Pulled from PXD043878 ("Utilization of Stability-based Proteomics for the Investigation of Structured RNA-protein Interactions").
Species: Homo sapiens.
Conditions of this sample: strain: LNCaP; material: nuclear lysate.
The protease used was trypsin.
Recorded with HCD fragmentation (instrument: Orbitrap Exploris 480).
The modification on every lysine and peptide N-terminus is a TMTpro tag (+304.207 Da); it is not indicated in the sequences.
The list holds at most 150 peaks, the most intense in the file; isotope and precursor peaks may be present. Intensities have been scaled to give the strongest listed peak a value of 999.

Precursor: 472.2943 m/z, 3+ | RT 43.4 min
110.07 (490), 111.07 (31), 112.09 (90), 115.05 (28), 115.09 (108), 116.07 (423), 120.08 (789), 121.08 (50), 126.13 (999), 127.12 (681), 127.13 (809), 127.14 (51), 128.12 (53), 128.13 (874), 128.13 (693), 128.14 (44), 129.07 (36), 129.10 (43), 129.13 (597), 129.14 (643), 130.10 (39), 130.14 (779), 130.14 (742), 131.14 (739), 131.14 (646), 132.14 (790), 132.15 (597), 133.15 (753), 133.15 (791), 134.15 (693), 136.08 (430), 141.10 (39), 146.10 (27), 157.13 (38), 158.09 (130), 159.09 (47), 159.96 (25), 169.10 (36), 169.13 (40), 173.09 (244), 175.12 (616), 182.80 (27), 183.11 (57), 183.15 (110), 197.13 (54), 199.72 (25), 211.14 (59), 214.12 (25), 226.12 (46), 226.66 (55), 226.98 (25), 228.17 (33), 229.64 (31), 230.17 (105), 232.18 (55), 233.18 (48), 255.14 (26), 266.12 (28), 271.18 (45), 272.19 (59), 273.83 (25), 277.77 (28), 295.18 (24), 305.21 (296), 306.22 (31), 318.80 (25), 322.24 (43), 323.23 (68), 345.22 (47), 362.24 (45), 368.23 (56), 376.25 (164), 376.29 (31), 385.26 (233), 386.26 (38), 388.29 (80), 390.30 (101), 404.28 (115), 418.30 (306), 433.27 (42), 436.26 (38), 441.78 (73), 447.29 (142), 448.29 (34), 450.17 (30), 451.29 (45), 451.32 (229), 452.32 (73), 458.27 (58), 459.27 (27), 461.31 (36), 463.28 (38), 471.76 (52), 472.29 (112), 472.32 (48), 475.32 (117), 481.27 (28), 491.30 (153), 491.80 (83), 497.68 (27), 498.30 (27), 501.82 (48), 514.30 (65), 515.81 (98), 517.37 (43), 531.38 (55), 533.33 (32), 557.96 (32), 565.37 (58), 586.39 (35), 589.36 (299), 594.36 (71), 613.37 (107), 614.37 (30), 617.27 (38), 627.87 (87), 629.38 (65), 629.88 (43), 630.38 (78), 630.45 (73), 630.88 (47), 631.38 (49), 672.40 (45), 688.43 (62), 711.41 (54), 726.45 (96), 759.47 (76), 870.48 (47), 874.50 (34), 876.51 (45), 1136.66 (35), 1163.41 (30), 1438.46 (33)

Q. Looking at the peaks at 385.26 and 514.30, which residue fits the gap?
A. Peak-to-peak difference 129.04; matches glutamate (E), residue mass 129.04.

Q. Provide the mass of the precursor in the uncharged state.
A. 1413.861 Da, i.e. (m/z − 1.00728) × 3.

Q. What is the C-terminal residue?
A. Arginine [R].

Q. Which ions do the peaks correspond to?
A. 112.09 immonium R-NH3 | 126.13 reporter | 127.12 reporter | 127.13 reporter | 127.14 reporter | 128.12 reporter | 128.13 reporter | 128.13 reporter | 128.14 reporter | 129.13 reporter | 129.14 reporter | 130.14 reporter | 130.14 reporter | 131.14 reporter | 131.14 reporter | 132.14 reporter | 132.15 reporter | 133.15 reporter | 133.15 reporter | 134.15 reporter | 158.09 y1-NH3 | 175.12 y1 | 271.18 y2-NH3 | 305.21 whole tag | 306.22 whole tag+i | 345.22 b3(2+) | 368.23 y3-NH3 | 385.26 y3 | 386.26 y3+i | 390.30 a1 | 418.30 b1 | 433.27 y7-NH3(2+) | 441.78 y7(2+) | 451.29 b5(2+) | 498.30 RLVE internal | 514.30 y4 | 515.81 b6(2+) | 533.33 b2 | 613.37 y5 | 614.37 y5+i | 672.40 b3-NH3 | 726.45 y6

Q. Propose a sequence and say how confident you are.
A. LDRLVEPLR
Confidence: 0.99

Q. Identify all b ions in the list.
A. b1, b2, b3, b5 and b6.

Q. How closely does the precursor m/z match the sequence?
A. Theoretical m/z 472.2949; mass error -1.2 ppm.

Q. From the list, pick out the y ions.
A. y1, y3, y4, y5, y6 and y7.

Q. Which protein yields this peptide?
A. Cullin-associated NEDD8-dissociated protein 1 (CAND1, Q86VP6), residues 1142 to 1150.